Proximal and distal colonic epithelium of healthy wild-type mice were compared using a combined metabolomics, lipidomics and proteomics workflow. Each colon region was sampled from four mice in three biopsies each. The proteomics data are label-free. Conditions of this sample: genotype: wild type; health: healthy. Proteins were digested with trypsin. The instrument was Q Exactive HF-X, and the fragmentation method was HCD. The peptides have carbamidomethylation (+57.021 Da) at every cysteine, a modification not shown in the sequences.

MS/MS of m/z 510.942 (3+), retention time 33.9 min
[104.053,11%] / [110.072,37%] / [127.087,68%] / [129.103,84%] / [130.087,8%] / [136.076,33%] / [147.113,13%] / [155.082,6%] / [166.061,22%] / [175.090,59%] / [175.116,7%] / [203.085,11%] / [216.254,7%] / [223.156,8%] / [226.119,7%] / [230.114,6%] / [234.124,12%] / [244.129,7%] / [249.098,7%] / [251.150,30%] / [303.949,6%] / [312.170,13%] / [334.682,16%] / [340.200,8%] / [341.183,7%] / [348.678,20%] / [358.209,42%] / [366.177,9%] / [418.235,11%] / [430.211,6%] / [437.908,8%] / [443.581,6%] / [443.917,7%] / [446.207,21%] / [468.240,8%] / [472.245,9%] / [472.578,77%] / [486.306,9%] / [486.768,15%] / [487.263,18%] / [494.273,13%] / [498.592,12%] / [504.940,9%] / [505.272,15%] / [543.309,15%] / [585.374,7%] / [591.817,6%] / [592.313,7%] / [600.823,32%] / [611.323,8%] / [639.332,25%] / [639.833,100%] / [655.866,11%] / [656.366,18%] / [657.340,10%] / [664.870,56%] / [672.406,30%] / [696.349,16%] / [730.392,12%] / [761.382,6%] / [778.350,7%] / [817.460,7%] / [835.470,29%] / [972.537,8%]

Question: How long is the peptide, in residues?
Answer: The peptide has 13 residues.

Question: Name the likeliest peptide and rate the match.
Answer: AMKDIHYSVKPNK (confidence 0.99)

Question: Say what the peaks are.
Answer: immonium M at 104.053 | immonium H at 110.072 | y1-H2O at 129.103 | y1-NH3 at 130.087 | immonium Y at 136.076 | y1 at 147.113 | a2 at 175.090 | b2 at 203.085 | internal IH-CO at 223.156 | y2-NH3 at 244.129 | internal IH at 251.150 | y3-H2O at 340.200 | y3-NH3 at 341.183 | b6^2 at 348.678 | y3 at 358.209 | internal DIH at 366.177 | y7^2 at 418.235 | b7^2 at 430.211 | y11^3 at 443.581 | y11^3 iso1 at 443.917 | b4 at 446.207 | y4 at 486.306 | y8^2 at 486.768 | y12^3 at 487.263 | internal KDIH at 494.273 | p-H2O^3 at 504.940 | p-NH3^3 at 505.272 | y9^2 at 543.309 | y5 at 585.374 | y10-H2O^2 at 591.817 | y10-NH3^2 at 592.313 | y10^2 at 600.823 | y11-H2O^2 at 655.866 | y11^2 at 664.870 | y6 at 672.406 | b6 at 696.349 | y12^2 at 730.392 | y7-H2O at 817.460 | y7 at 835.470 | y8 at 972.537